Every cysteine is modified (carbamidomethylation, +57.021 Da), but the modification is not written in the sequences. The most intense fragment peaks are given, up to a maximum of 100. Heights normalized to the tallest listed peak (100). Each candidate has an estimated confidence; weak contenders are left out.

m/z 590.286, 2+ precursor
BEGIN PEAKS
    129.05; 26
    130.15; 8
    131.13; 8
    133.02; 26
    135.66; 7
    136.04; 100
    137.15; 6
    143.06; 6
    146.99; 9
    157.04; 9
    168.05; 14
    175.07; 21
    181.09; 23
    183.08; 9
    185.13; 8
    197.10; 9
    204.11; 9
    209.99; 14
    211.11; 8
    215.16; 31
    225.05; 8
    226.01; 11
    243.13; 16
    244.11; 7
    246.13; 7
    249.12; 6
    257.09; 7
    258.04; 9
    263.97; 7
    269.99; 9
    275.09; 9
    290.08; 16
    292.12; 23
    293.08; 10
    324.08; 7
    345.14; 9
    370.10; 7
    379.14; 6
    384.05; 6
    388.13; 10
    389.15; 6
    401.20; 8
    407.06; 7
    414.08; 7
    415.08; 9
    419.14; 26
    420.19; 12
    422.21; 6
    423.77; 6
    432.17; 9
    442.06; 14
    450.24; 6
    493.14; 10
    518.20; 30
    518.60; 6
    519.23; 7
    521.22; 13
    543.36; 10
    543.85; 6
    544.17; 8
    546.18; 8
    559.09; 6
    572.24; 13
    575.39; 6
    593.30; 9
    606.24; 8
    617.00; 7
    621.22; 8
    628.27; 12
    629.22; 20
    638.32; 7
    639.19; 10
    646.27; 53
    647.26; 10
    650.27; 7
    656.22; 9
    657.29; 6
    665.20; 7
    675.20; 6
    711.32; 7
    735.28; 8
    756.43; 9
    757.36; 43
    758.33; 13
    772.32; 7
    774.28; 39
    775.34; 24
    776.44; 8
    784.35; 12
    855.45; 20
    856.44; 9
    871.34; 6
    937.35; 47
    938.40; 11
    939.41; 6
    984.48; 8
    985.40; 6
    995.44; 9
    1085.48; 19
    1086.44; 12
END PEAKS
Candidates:
1. ELYQQVEDR 0.99
Modified residues: none; Chemical formula: C50H78N14O19; Bonds covered: 7 of 8; Protein: magnesium chelatase (Tery_3224, Q10ZI2); Residues: 1316-1324; Observed mass: 1178.557 Da
Peak identities: 175.07 -> y1+ +R, 290.08 -> y2+ +D, 419.14 -> y3+ +E, 518.20 -> y4+ +V, 646.27 -> y5+ +Q, 774.28 -> y6+ +Q, 937.35 -> y7+ +Y, 243.13 -> b2+ +EL, 157.04 -> y1-H2O+, 401.20 -> y3-H2O+, 628.27 -> y5-H2O+, 629.22 -> y5-NH3+, 225.05 -> b2-H2O+, 388.13 -> b3-H2O+, 215.16 -> a2+, 136.04 -> imm(Y), 647.26 -> y5+ 13C, 775.34 -> y6+ 13C, 938.40 -> y7+ 13C

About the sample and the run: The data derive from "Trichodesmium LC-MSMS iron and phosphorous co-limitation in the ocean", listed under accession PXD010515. Derived from Trichodesmium erythraeum IMS101. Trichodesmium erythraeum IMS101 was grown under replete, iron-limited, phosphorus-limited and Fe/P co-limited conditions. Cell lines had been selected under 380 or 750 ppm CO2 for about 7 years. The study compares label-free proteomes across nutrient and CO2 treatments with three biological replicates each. Conditions of this sample: strain: IMS101. Digest: trypsin. Mass spectrometer: Orbitrap Fusion. Low-resolution MS/MS; allow 0.5 m/z on fragment masses.